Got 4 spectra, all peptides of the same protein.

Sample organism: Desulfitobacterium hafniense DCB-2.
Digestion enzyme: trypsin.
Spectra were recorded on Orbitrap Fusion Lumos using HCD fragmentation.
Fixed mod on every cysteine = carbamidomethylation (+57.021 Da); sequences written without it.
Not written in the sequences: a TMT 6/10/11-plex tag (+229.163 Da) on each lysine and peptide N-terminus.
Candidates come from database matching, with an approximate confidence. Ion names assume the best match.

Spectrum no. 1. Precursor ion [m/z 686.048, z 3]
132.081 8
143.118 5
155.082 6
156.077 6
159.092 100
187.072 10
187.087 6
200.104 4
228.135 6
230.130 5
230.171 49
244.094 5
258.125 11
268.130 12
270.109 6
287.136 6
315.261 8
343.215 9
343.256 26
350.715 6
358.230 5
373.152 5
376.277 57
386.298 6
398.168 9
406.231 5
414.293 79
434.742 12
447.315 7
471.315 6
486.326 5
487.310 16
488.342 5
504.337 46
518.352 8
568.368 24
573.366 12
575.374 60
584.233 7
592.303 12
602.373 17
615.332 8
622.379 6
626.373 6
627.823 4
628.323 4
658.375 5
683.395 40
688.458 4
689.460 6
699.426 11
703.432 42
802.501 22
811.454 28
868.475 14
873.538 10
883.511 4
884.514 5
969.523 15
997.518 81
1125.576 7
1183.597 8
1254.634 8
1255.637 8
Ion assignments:
m/z 376.277: y1
m/z 504.337: y2
m/z 575.374: y3
m/z 703.432: y4
m/z 802.501: y5
m/z 873.538: y6
m/z 343.256: b1
m/z 414.293: b2
m/z 568.368: b4
m/z 683.395: b5
m/z 811.454: b6
m/z 868.475: b7
m/z 997.518: b8
m/z 1183.597: b9
m/z 1254.634: b10
m/z 486.326: y2-H2O
m/z 487.310: y2-NH3
m/z 315.261: a1
m/z 386.298: a2
m/z 969.523: a8
m/z 155.082: int PG
m/z 187.072: int GE
m/z 200.104: int QA
m/z 228.135: int VQ
m/z 230.130: int WA-CO
m/z 244.094: int N[Deamidated]Q
m/z 258.125: int WA
m/z 270.109: int PGN[Deamidated]
m/z 373.152: int GEW
m/z 398.168: int PGN[Deamidated]Q
m/z 584.233: int PGN[Deamidated]QGE
m/z 159.092: immonium W
m/z 230.171: whole tag
m/z 1255.637: b10 M+1
Peptide candidates:
- LAPGN[Deamidated]QGEWAVQAQK: almost certain, 98%

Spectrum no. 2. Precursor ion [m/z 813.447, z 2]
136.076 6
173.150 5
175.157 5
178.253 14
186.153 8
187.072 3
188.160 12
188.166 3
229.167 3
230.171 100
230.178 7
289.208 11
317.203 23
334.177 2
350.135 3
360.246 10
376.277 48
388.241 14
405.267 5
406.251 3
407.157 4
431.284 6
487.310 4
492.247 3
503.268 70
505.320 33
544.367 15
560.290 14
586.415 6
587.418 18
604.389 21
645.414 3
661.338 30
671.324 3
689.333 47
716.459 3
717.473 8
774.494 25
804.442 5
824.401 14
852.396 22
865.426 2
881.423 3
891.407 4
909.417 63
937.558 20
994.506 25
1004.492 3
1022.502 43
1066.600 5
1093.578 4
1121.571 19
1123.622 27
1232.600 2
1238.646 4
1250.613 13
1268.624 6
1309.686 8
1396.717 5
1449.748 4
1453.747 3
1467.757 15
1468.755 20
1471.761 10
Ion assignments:
m/z 376.277: y1
m/z 505.320: y2
m/z 604.389: y3
m/z 717.473: y4
m/z 774.494: y5
m/z 937.558: y6
m/z 1066.600: y7
m/z 1123.622: y8
m/z 1238.646: y9
m/z 1309.686: y10
m/z 317.203: b1
m/z 388.241: b2
m/z 503.268: b3
m/z 560.290: b4
m/z 689.333: b5
m/z 852.396: b6
m/z 909.417: b7
m/z 1022.502: b8
m/z 1121.571: b9
m/z 1250.613: b10
m/z 487.310: y2-H2O
m/z 671.324: b5-H2O
m/z 891.407: b7-H2O
m/z 1004.492: b8-H2O
m/z 1232.600: b10-H2O
m/z 289.208: a1
m/z 360.246: a2
m/z 661.338: a5
m/z 824.401: a6
m/z 881.423: a7
m/z 994.506: a8
m/z 1093.578: a9
m/z 804.442: precursor-H2O++
m/z 187.072: int AD
m/z 334.177: int YGL
m/z 350.135: int GEY
m/z 407.157: int GEYG
m/z 136.076: immonium Y
m/z 230.171: whole tag
Peptide candidates:
- SADGEYGLVEK: almost certain, 99%

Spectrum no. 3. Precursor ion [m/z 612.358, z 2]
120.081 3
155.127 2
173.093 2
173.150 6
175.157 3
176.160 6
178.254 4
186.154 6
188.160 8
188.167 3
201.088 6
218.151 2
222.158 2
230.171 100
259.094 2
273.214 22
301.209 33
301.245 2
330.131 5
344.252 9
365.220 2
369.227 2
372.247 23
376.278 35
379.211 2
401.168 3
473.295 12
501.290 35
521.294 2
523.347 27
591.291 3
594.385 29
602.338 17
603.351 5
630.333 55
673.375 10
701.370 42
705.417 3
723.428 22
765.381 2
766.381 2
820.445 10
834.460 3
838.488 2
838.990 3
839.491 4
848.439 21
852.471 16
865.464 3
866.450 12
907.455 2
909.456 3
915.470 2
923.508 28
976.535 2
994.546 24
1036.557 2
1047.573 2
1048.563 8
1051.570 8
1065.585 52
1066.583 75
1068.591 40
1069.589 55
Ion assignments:
m/z 376.278: y1
m/z 523.347: y2
m/z 594.385: y3
m/z 723.428: y4
m/z 852.471: y5
m/z 923.508: y6
m/z 301.209: b1
m/z 372.247: b2
m/z 501.290: b3
m/z 630.333: b4
m/z 701.370: b5
m/z 848.439: b6
m/z 705.417: y4-H2O
m/z 834.460: y5-H2O
m/z 273.214: a1
m/z 344.252: a2
m/z 473.295: a3
m/z 602.338: a4
m/z 673.375: a5
m/z 820.445: a6
m/z 603.351: precursor-H2O++
m/z 173.093: int AE-CO
m/z 201.088: int AE
m/z 259.094: int EE
m/z 330.131: int AEE
m/z 401.168: int AEEA
m/z 120.081: immonium F
m/z 230.171: whole tag
Peptide candidates:
- AAEEAFK: almost certain, 99%

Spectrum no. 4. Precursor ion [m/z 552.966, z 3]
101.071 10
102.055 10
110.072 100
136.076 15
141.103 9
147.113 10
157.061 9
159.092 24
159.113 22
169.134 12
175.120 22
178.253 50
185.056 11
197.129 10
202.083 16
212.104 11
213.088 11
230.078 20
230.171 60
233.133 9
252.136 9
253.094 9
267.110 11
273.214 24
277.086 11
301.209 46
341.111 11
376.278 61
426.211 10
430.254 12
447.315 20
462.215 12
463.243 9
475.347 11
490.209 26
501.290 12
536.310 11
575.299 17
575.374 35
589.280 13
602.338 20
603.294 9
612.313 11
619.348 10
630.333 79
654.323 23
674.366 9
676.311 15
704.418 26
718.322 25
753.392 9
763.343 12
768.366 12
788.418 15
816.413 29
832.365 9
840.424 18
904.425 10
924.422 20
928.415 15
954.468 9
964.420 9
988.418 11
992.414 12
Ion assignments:
m/z 376.278: y1
m/z 447.315: y2
m/z 575.374: y3
m/z 704.418: y4
m/z 301.209: b1
m/z 430.254: b2
m/z 501.290: b3
m/z 630.333: b4
m/z 816.413: b5
m/z 273.214: a1
m/z 602.338: a4
m/z 788.418: a5
m/z 101.071: immonium Q
m/z 102.055: immonium E
m/z 110.072: immonium H
m/z 159.092: immonium W
m/z 230.171: whole tag
Peptide candidates:
- AQ[Deamidated]AEWHEQAK: almost certain, 99%

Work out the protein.
Major membrane immunogen, membrane-anchored lipoprotein (Dhaf_1503, B8FP30).

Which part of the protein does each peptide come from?
SADGEYGLVEK (219-229), AQAEWHEQAK (232-241), AAEEAFK (303-309), LAPGNQGEWAVQAQK (353-367).

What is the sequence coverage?
43 of the 415 residues, or 10%.